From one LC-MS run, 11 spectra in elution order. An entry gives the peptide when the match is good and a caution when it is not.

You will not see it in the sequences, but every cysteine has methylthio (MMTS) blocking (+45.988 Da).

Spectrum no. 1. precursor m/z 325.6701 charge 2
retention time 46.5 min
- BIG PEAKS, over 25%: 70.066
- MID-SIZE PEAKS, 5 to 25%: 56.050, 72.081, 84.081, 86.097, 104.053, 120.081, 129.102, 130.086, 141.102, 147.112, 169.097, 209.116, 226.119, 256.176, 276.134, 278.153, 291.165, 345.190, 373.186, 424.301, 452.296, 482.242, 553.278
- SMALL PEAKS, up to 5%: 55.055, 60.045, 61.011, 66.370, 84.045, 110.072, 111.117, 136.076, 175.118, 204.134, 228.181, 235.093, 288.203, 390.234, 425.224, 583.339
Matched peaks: no assignments
Proposed sequence: unassigned

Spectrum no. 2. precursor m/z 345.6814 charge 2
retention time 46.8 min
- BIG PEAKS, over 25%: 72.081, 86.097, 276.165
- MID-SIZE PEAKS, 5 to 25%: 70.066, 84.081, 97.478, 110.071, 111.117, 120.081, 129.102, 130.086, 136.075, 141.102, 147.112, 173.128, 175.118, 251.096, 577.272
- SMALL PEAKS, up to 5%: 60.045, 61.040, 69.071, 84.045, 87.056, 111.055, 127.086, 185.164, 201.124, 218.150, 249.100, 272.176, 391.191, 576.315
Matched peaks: no assignments
Proposed sequence: no confident match

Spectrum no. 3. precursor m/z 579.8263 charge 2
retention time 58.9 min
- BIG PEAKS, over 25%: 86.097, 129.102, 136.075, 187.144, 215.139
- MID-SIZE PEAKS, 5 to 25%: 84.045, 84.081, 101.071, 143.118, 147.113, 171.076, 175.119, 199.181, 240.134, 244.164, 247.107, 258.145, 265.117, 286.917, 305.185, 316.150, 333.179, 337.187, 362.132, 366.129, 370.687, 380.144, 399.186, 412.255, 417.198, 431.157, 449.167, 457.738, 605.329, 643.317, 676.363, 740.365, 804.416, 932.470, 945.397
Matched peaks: L/I immonium at 86.10 | E-H2O immonium at 84.05 | Q immonium at 101.07 | a2 at 199.18 | y1 at 175.12 | y6 at 676.36 | y8-H2O++ at 457.74 | y5 at 605.33 | y7 at 804.42 | y8 at 932.47
Proposed sequence: LIQQATSIER
Estimated probability: 0.80
Other candidates: nothing close

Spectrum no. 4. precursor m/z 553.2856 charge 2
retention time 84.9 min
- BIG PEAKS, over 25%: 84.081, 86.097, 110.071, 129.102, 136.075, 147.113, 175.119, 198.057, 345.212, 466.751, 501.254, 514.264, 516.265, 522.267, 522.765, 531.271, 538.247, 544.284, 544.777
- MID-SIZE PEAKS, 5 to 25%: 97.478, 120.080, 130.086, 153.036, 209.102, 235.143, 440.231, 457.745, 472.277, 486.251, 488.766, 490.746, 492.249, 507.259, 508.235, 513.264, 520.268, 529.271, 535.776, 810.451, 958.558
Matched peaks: no assignments
Proposed sequence: unknown

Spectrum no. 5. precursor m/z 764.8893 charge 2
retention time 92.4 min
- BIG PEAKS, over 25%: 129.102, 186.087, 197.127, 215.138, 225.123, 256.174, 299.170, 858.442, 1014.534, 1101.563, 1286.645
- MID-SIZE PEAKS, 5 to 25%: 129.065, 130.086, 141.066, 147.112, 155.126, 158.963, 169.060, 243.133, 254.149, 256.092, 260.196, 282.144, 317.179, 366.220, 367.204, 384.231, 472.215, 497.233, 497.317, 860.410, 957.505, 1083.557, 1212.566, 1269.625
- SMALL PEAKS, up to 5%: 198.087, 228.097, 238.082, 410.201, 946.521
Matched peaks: no assignments
Proposed sequence: none found

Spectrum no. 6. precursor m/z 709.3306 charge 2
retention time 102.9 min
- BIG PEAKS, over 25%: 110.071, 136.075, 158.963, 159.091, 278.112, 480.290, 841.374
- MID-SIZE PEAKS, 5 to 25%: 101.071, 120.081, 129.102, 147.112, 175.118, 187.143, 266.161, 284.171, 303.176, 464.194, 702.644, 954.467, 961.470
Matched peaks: no assignments
Proposed sequence: no reliable match

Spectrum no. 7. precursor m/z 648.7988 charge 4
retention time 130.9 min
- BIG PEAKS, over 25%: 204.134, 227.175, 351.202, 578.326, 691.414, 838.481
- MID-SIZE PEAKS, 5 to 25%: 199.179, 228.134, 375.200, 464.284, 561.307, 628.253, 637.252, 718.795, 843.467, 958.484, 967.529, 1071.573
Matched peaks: no assignments
Proposed sequence: no peptide assigned
A peptide near this m/z would explain some peaks: M[Oxidation]KQEQSHEGDSYSTEFINLFGK, charge 4, m/z 648.55; its peaks: y2 at 204.13 | y3 at 351.20 | y4 at 464.28 | y5 at 578.33 | y6 at 691.41 | y7 at 838.48 | y8 at 967.53

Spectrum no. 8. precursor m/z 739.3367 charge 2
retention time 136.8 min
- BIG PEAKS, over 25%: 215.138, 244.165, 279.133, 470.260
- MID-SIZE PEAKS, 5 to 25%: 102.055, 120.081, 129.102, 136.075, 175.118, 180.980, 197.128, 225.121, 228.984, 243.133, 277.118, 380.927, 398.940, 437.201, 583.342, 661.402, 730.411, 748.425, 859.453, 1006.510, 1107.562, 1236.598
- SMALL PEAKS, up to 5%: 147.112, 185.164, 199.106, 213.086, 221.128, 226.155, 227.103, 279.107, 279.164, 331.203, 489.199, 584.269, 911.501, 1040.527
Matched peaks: no assignments
Proposed sequence: not identified

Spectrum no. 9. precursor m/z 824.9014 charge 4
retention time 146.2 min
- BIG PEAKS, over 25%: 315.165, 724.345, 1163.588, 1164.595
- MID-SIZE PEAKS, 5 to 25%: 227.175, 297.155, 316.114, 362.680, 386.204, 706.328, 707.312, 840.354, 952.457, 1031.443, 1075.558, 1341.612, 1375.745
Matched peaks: no assignments
Proposed sequence: unidentified

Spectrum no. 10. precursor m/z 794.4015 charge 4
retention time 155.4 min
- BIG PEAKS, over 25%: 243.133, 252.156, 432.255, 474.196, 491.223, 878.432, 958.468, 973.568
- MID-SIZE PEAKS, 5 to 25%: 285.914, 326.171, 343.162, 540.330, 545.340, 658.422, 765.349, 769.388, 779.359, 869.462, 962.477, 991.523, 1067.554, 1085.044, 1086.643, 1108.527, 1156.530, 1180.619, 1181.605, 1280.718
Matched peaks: no assignments
Proposed sequence: unidentified

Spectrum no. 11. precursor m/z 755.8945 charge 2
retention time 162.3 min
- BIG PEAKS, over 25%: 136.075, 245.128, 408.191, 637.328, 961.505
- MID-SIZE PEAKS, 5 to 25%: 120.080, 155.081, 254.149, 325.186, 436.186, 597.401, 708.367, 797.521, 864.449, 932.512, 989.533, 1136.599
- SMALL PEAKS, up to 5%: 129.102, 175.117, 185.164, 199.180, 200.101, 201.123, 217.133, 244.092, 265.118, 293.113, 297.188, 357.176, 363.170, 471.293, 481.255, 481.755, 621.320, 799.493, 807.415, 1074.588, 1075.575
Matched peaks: b8 at 961.51 | b2 at 245.13 | b9 at 1074.59 | y1 at 175.12 | b8++ at 481.26 | y5 at 621.32 | a2 at 217.13
Proposed sequence: MLRTRMTALLCR
Estimated probability: 0.60
Other candidates: nothing close

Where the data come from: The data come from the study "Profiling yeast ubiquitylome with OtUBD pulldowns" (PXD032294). Sample from Saccharomyces cerevisiae. Recorded for this sample: material: whole cell lysate, affinity pulldown eluate; medium: YPD; time: mid-exponential phase. Cleavage enzyme: trypsin. MS/MS acquired on Q Exactive.